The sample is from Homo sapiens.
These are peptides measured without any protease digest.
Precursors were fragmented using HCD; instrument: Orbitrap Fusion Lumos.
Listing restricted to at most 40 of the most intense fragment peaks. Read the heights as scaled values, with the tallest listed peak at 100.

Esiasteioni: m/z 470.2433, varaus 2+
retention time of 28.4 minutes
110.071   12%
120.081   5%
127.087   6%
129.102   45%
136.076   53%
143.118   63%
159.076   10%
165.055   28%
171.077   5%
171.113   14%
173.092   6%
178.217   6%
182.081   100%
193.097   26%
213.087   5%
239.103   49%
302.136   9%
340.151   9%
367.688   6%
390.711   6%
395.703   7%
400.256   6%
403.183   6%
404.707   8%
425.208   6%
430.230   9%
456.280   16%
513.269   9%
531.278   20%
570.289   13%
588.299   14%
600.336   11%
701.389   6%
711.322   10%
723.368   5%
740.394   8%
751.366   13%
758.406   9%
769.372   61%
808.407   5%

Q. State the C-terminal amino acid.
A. Tyrosine, Y.

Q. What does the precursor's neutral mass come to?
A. 938.472 Da [(m/z − 1.00728) × 2].

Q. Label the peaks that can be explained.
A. 182.081 y_1 +Y, 239.103 y_2 +G, 340.151 y_3 +T, 769.372 y_7, 171.113 b_2 +AV, 400.256 b_4 +KT, 600.336 b_6 +AE, 701.389 b_7 +T, 758.406 b_8 +G, 751.366 y_7-H2O, 740.394 b_8-H2O, 143.118 a_2, 159.076 internal TG, 173.092 internal TA, 302.136 internal TAE, 403.183 internal TAET, 430.230 internal KTAE, 136.076 imm(Y)

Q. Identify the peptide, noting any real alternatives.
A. AVKTAETGY
Confidence: 0.98

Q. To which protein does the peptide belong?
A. DNA-directed RNA polymerase II subunit RPB1 (POLR2A, P24928), residues 851 to 859 (other genes whose proteins hold it: 1).

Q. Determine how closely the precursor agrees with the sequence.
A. The calculated m/z is 470.2427, so the error is +1.2 ppm.

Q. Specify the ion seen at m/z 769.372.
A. m/z 769.372 is due to y_7, that is, the last 7 residues (KTAETGY), charge 1+.

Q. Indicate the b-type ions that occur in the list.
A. b2, b4, b6, b7 and b8.